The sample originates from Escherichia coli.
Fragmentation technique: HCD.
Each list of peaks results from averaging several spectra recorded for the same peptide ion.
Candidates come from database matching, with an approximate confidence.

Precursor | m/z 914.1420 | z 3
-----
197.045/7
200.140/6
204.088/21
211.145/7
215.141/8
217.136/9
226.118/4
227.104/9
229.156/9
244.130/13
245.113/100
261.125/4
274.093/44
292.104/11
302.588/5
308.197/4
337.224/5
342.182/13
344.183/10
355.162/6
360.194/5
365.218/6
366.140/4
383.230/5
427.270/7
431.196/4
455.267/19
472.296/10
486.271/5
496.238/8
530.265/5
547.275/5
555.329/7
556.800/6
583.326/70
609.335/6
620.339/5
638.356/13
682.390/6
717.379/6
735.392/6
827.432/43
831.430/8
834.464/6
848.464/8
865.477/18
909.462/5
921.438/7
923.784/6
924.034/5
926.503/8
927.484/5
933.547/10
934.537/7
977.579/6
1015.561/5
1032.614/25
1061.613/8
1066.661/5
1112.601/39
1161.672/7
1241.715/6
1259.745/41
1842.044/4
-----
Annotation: a2 at 217.136, b4 at 431.196, b5 at 530.265, y5 at 547.275, y11++ at 556.800, y7 at 717.379, y8 at 831.430, b8 at 921.438, y9-H2O at 926.503, y9-NH3 at 927.484, y10 at 1015.561, y11 at 1112.601
Best match: MLDAVIDYLPSPVDVPAINGILDDGK
Match probability: 90%
Not ruled out: none
Modifications: none
Molecular formula: C123H198N28O40S
Theoretical neutral mass: 2739.4041 Da
Matched intensity: 14%
Backbone bonds with an ion: 8 of 25
Order not fixed by the main ion series: M1-A4, I6-Y8, L9-V15, A17-I18, G20-I21, L22-K26